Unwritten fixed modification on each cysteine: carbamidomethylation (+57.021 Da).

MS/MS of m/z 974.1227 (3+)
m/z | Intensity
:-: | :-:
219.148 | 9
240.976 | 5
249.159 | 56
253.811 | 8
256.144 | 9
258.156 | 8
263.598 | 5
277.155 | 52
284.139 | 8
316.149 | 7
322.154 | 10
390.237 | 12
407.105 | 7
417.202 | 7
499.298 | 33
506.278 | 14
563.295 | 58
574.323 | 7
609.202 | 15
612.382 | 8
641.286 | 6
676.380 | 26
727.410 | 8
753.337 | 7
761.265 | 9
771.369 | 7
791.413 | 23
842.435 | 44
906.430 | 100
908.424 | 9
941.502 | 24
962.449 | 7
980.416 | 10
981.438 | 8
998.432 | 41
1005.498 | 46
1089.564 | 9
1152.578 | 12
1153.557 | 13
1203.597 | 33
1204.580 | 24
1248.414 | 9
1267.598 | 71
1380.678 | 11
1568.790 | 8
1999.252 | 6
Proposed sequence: YIITTCMDPWATSIDFVDDLGAIM[+15.9949]R, confident
Modifications: oxidation on M24 | Chemical formula: C129H198N30O41S3 | Calculated mass: 2919.3493 Da | Share of listed intensity explained: 82% | Cleavages seen: 14 of 24 | Source protein: Uncharacterized protein (NEMVEDRAFT_v1g208016, A7S7J3) | Species: Nematostella vectensis | Measured neutral mass: 2919.346 Da | Order not shown by the fragments: Y1-I2, T4-D8, P9-A11, T12-S13, A22-I23, M24-R25
Identified fragments: a_2 (249.159) | int. PW-CO (256.144) | y_2-CH4SO (258.156) | b_2 (277.155) | int. PW (284.139) | int. SID (316.149) | y_2 (322.154) | b_3 (390.237) | int. CMD (407.105) | y_5-CH4SO (499.298) | y_4 (506.278) | y_5 (563.295) | b_5-H2O (574.323) | y_6-CH4SO (612.382) | y_6 (676.380) | y_7-CH4SO (727.410) | y_7 (791.413) | y_8-CH4SO (842.435) | y_8 (906.430) | y_9-CH4SO (941.502) | b_8-H2O (980.416) | b_8 (998.432) | y_9 (1005.498) | y_10 (1152.578) | y_11-CH4SO (1203.597) | y_11 (1267.598) | y_12 (1380.678) | y_14 (1568.790)

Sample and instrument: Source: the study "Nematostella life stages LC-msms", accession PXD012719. Organism of origin: Nematostella vectensis. Proteins were cut into peptides with trypsin. MS/MS acquired on Q Exactive. Note that fragments of known charge are reported as if singly charged.